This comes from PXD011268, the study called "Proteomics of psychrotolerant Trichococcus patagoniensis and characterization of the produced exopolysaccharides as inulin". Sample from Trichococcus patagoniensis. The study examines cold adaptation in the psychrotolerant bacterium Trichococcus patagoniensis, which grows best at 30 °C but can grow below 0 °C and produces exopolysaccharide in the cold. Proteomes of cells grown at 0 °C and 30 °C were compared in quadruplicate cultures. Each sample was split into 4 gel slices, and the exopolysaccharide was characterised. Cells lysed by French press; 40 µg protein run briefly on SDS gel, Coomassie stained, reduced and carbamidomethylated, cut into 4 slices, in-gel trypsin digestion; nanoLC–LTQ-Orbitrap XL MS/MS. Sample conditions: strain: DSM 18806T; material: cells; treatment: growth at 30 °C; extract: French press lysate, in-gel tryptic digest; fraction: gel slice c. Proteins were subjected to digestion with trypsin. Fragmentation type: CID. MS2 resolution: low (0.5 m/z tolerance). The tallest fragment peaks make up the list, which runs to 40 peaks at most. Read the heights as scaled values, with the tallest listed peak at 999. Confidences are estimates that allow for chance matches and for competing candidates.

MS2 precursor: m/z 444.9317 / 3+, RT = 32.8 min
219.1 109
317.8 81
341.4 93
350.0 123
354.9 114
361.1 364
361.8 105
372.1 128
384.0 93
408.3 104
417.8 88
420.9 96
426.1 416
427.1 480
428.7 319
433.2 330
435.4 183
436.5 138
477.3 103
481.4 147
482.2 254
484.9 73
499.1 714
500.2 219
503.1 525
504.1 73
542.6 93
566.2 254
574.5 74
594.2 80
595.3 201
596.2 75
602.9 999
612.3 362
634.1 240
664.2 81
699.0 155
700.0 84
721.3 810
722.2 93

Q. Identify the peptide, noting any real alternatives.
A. KGLSLISMMKPK
Match probability: 0.99

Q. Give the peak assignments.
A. 350.0 [b7^2+]; 361.1 [y6^2+]; 372.1 [y3]; 417.8 [y7^2+]; 481.4 [b9^2+]; 482.2 [b5-17]; 499.1 [b5]; 500.2 [b5 M+1]; 503.1 [y4]; 504.1 [y4 M+1]; 574.5 [y10^2+]; 602.9 [y11^2+]; 612.3 [b6]; 634.1 [y5]; 721.3 [y6]; 722.2 [y6 M+1]

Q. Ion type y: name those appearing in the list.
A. y3, y4, y5, y6, y7, y10 and y11.

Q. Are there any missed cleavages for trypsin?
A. 1, C-terminal to K1.